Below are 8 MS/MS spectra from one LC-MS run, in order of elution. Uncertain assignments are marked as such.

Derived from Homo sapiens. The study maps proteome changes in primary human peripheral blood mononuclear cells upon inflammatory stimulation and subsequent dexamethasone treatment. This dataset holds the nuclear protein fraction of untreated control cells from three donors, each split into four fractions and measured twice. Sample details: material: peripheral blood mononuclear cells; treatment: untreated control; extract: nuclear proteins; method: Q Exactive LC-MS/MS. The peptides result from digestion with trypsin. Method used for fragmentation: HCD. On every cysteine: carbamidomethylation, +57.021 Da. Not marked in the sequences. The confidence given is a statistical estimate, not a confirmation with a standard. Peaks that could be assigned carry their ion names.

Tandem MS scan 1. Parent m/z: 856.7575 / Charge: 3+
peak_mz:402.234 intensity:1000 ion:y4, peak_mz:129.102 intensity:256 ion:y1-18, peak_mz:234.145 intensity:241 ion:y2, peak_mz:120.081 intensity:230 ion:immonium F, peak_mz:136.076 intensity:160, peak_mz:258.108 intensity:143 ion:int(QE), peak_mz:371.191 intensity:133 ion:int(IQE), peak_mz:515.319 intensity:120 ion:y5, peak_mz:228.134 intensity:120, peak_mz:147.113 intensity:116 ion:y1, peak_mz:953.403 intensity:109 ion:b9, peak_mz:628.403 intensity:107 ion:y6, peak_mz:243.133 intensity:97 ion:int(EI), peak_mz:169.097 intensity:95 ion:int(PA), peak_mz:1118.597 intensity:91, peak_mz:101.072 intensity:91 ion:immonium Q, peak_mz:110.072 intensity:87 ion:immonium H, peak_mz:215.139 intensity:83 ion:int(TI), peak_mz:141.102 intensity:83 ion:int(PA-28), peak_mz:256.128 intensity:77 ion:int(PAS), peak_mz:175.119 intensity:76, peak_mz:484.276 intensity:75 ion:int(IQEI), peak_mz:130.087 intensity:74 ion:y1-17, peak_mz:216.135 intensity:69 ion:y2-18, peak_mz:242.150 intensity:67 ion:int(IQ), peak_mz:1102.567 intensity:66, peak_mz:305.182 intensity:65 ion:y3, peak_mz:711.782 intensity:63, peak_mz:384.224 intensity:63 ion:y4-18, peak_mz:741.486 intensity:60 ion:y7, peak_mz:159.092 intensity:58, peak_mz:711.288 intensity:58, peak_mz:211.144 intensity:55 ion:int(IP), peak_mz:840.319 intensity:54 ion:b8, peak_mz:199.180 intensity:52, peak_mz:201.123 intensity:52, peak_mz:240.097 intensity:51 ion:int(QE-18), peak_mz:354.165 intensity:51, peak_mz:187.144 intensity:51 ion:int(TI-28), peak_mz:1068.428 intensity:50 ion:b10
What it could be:
* N[+0.9840]GPGFHNDIDSNSTIQEILIPASK - 0.80
* NGPGFHN[+0.9840]DIDSNSTIQEILIPASK - 0.10
Same sequence; the site is what is uncertain.
Precursor neutral mass: 2567.251 Da

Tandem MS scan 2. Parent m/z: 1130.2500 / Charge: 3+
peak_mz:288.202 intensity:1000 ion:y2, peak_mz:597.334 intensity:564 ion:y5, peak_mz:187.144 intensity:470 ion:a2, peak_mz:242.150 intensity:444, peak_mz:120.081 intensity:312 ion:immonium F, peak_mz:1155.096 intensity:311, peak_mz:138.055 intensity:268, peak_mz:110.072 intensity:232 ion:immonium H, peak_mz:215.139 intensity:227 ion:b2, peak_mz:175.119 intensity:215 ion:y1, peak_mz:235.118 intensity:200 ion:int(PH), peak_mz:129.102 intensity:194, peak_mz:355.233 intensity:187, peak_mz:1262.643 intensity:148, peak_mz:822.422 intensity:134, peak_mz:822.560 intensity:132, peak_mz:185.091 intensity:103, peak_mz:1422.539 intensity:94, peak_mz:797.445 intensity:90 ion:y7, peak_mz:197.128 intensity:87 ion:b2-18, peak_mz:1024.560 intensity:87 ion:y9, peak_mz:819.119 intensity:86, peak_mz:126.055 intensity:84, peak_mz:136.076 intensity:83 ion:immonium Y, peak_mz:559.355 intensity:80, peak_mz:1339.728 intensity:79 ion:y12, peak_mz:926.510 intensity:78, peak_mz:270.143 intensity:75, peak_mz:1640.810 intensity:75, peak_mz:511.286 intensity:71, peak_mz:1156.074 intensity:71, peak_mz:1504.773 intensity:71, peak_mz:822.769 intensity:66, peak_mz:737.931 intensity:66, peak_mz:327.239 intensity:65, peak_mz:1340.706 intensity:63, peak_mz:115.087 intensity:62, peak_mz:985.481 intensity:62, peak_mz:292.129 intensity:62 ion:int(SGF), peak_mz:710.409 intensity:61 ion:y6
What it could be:
* TLSGFSSTSVLPHTGYIYHSDIVQSLPPDLR isolated at M+1 - 0.85
* TLSGFSSTSVLPHTGYIYHSDIVQ[+0.9840]SLPPDLR - 0.05
A deamidated peptide is hard to tell from a heavier isotope of the unmodified one.
Bond coverage: 8 of 30
Precursor neutral mass: 3387.728 Da (M+1 peak)

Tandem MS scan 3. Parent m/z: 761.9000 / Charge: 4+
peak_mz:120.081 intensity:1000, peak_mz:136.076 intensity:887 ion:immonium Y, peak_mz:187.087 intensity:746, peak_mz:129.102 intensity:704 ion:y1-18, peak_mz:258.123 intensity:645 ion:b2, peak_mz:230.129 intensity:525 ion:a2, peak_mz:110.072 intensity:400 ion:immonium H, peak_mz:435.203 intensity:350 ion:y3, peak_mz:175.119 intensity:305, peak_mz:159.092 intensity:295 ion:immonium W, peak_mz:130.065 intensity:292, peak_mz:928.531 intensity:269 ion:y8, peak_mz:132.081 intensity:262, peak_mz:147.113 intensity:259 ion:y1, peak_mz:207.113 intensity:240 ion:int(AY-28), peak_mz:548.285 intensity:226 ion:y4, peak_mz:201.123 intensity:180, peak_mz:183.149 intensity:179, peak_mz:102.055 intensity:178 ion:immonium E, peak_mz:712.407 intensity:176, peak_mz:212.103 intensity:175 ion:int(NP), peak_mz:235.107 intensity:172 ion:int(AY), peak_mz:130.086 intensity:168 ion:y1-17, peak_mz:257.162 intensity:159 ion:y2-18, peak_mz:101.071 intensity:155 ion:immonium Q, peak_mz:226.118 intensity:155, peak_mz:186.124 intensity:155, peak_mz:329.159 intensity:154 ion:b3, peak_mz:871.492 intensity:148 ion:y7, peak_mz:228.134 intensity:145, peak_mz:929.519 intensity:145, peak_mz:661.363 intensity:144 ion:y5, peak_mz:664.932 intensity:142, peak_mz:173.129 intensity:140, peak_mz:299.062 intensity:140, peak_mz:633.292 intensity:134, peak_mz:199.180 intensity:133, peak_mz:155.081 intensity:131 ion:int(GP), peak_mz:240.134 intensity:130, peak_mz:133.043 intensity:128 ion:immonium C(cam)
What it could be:
* AWAYYSAVNPEKDIHSGLIGPLLICQK isolated at M+1 - 0.90
Bond coverage: 8 of 26
Precursor neutral mass: 3043.571 Da (M+1 peak)

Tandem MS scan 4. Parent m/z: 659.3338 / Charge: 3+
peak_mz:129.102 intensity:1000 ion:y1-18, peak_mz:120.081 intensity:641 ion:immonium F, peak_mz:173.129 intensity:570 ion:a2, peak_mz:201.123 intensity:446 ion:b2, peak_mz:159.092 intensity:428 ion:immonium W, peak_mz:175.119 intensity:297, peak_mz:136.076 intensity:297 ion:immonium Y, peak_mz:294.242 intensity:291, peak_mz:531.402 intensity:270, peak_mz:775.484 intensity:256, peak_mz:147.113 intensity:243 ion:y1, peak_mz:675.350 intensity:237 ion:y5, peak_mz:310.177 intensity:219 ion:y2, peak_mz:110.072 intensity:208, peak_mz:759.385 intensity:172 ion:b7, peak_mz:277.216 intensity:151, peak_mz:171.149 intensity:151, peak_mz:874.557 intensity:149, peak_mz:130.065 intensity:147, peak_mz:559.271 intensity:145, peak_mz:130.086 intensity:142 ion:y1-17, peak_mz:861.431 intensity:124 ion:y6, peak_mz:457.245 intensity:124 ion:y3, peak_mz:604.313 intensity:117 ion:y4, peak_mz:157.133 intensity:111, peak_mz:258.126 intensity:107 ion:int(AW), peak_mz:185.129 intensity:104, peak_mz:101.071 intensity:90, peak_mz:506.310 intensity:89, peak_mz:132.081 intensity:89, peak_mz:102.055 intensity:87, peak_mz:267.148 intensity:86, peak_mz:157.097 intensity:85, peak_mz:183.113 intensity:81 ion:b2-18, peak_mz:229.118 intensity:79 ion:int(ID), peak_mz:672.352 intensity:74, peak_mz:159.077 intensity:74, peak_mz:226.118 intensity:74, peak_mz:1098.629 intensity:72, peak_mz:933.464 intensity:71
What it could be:
* TVKIDSDLGDAWAFFYK - 0.99
Bond coverage: 8 of 16
Precursor neutral mass: 1974.980 Da

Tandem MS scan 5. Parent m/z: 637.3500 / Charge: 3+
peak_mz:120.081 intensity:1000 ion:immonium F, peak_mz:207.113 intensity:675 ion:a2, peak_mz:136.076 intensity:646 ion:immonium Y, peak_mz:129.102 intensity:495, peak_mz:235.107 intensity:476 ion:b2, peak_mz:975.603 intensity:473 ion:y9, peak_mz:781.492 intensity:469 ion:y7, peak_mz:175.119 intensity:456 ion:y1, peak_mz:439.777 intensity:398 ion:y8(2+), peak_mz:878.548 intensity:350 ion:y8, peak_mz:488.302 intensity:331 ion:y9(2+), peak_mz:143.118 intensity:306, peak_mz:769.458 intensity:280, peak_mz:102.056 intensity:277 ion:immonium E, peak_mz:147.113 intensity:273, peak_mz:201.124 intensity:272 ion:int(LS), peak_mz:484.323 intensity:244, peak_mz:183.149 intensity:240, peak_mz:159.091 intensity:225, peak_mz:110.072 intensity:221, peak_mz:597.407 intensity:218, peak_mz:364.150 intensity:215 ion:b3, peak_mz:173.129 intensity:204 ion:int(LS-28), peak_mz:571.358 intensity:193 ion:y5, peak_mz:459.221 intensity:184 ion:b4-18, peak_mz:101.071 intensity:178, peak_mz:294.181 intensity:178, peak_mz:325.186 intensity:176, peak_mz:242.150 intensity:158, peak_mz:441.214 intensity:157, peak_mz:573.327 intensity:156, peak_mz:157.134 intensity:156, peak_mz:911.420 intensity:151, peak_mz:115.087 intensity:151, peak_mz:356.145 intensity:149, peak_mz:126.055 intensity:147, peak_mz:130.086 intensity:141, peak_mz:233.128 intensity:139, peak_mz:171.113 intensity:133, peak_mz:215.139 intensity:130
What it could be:
* SFELPPYTPPPILSPVR - 0.90
Bond coverage: 7 of 16
Precursor neutral mass: 1909.028 Da

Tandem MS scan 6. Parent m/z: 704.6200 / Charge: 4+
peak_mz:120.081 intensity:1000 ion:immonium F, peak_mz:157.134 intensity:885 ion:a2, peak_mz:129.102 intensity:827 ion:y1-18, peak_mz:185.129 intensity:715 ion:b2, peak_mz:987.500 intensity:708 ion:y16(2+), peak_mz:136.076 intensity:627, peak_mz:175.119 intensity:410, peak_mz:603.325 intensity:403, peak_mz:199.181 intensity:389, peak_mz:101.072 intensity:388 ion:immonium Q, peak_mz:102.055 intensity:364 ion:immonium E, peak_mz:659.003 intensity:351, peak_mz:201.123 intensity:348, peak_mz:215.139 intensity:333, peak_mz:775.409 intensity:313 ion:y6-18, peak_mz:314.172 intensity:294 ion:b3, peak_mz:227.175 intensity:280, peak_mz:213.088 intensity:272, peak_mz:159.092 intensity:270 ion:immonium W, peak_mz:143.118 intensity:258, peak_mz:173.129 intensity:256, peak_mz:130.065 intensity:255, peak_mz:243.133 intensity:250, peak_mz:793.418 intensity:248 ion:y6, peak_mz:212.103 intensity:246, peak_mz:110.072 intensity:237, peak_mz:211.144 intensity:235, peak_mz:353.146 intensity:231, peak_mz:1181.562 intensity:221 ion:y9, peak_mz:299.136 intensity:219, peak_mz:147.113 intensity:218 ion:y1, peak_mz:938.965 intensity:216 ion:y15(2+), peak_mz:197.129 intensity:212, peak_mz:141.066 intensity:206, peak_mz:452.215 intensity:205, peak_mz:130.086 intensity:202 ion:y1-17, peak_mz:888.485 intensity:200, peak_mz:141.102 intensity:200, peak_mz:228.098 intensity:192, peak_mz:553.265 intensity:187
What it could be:
* ALELSGTAVPPDLEKLWSDFKDQQK - 0.90
Bond coverage: 7 of 24
Precursor neutral mass: 2814.451 Da

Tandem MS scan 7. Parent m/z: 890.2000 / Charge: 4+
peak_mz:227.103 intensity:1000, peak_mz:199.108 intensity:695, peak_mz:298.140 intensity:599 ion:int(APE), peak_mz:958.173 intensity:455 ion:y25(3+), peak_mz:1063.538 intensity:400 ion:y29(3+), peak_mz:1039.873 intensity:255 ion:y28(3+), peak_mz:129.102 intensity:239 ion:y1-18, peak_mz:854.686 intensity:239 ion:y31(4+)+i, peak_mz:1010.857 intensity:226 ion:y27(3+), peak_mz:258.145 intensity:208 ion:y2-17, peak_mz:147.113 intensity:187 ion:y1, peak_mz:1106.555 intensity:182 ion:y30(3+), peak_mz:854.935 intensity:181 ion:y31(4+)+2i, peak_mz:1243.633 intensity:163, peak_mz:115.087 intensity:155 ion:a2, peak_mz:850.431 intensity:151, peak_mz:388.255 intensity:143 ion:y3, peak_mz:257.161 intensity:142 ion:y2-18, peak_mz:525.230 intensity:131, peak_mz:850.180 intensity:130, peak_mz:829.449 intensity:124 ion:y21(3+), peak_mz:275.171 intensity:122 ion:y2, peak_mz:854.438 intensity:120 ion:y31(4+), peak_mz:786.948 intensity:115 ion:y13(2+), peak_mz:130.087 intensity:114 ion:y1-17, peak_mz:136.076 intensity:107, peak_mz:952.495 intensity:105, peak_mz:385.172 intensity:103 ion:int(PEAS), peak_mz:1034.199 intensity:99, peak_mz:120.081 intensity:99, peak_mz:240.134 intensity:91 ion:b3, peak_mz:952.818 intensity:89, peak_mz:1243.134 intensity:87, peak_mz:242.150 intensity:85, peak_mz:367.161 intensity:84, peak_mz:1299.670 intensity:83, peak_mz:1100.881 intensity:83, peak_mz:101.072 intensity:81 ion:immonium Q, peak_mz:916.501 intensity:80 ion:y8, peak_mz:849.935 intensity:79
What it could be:
* AAPEASGTPSSDAVSRLEEEMRKLQATVQELQK isolated at M+1 - 0.50
* AAPEASGTPSSDAVSRLEEEMRKLQ[+0.9840]ATVQELQK - 0.35
A deamidated peptide is hard to tell from a heavier isotope of the unmodified one.
Precursor neutral mass: 3556.771 Da (M+1 peak)

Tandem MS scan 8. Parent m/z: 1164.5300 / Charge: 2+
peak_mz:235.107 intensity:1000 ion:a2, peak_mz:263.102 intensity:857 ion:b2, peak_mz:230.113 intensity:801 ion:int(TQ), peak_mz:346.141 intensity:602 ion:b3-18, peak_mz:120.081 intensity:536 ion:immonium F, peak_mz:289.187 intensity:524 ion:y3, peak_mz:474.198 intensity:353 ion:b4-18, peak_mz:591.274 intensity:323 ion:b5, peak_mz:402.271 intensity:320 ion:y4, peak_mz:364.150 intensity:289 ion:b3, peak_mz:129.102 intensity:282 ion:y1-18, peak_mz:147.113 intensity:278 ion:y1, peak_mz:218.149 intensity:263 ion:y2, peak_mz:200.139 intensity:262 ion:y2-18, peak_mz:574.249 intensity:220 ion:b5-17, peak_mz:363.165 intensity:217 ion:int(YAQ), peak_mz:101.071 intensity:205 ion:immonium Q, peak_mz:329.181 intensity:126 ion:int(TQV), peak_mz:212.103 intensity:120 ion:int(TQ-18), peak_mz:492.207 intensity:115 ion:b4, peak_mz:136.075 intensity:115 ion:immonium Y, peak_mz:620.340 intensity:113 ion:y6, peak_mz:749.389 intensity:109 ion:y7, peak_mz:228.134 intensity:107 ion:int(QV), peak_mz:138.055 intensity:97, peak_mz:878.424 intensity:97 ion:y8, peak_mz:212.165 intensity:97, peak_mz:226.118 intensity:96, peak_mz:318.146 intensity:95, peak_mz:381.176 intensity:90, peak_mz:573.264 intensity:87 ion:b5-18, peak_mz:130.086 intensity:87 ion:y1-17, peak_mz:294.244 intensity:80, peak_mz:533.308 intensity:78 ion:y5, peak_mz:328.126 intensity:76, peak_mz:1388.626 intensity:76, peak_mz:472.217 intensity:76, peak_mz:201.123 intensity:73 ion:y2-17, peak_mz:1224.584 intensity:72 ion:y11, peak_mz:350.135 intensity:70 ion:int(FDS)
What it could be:
* DFTQVFDSYAQFEESMIAAK isolated at M+1 - 0.90
Bond coverage: 13 of 19
Precursor neutral mass: 2327.045 Da (M+1 peak)